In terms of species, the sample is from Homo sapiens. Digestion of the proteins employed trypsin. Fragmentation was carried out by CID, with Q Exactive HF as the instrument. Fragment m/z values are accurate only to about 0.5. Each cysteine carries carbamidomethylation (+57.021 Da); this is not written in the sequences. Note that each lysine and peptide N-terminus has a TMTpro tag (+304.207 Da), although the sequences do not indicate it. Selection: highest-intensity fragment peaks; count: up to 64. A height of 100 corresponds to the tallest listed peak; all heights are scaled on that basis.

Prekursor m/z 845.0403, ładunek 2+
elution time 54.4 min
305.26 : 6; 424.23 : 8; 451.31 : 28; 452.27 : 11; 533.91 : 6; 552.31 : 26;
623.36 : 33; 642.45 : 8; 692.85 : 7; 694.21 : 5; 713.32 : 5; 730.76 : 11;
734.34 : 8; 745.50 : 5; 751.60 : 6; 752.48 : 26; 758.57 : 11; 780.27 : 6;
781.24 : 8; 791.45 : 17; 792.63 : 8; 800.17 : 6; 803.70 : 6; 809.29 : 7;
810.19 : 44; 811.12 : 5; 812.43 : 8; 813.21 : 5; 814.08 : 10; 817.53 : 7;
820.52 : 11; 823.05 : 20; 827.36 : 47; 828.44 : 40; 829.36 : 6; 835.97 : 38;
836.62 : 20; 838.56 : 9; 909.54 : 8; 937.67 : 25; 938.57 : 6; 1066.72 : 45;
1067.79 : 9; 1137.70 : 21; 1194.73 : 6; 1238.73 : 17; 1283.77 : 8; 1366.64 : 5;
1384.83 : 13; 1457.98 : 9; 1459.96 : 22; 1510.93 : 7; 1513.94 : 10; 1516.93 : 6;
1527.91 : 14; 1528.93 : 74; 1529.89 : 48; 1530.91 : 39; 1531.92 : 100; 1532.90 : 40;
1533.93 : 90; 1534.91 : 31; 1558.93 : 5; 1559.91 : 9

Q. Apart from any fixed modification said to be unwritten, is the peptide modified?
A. No reportable modification.

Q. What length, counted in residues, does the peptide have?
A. 7 residues long.

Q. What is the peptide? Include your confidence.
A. TKVEATK
Reliability: very high

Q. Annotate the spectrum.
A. 1066.72 [b4], 835.97 [prec-H2O^2], 623.36 [y3], 451.31 [y1], 552.31 [y2], 752.48 [y4], 937.67 [b3], 1137.70 [b5], 1238.73 [b6], 452.27 [y1+i], 820.52 [b2-H2O], 838.56 [b2], 1067.79 [b4+i], 734.34 [y4-H2O], 909.54 [a3], 1283.77 [y6], 642.45 [y6^2], 938.57 [b3+i], 533.91 [b4^2]

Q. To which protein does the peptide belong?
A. Bifunctional glutamate/proline--tRNA ligase (EPRS1, P07814), residues 719 to 725.

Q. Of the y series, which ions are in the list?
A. y1, y2, y3, y4 and y6.